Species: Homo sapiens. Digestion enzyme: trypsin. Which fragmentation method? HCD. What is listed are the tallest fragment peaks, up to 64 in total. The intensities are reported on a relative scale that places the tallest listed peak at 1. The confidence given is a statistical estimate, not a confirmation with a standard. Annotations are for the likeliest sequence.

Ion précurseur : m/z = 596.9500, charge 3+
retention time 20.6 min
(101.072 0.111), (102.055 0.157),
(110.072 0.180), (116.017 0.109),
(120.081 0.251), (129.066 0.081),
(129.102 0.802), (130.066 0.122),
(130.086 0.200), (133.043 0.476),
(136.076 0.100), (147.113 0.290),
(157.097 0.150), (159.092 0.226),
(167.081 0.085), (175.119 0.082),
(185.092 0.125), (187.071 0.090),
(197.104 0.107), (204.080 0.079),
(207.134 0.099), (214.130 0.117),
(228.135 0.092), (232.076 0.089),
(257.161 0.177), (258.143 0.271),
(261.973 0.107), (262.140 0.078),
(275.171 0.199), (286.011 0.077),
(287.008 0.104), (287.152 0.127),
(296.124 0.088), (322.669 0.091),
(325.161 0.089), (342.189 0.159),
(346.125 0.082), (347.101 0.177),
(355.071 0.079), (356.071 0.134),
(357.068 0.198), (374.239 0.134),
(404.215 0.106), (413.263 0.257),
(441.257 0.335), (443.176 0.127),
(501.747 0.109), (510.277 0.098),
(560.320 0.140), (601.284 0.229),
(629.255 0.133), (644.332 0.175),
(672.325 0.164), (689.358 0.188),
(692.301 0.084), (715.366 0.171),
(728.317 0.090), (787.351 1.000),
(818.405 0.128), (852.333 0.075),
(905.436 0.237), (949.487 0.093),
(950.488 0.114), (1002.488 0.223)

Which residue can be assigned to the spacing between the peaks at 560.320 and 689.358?
Between the peaks lies a gap of 129.038, matching glutamate (E), for which the residue mass is 129.043.

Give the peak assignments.
147.113 (y1 +K), 275.171 (y2 +Q), 374.239 (y3 +V), 560.320 (y4 +W), 689.358 (y5 +E), 818.405 (y6 +E), 905.436 (y7 +S), 1002.488 (y8 +P), 501.747 (y8^2+), 214.130 (b2 +GR), 342.189 (b3 +Q), 441.257 (b4 +V), 601.284 (b5 +C(cam)), 672.325 (b6 +A), 787.351 (b7 +D), 129.102 (y1-H2O), 130.086 (y1-NH3), 257.161 (y2-H2O), 258.143 (y2-NH3), 197.104 (b2-NH3), 325.161 (b3-NH3), 413.263 (a4), 644.332 (a6), 157.097 (internal PS-CO), 167.081 (internal PS-H2O), 185.092 (internal PS), 187.071 (internal AD), 204.080 (internal C(cam)A-CO), 228.135 (internal QV), 232.076 (internal C(cam)A), 346.125 (internal SEE), 347.101 (internal C(cam)AD), 443.176 (internal PSEE), 629.255 (internal PSEEW), 101.072 (Q immonium), 102.055 (E immonium), 133.043 (C(cam) immonium), 159.092 (W immonium)

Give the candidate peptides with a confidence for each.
{"GRQVC(cam)ADPSEEWVQK": "near certain"}

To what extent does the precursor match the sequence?
Calc. m/z 596.9493, error +1.2 ppm.

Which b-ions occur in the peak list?
b2, b3, b4, b5, b6 and b7.

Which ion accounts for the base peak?
The peak at m/z 787.351 is assigned to b7, which represents the first 7 residues (GRQVCAD), charge 1+.

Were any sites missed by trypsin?
Cleavage was missed after R2, for a total of 1.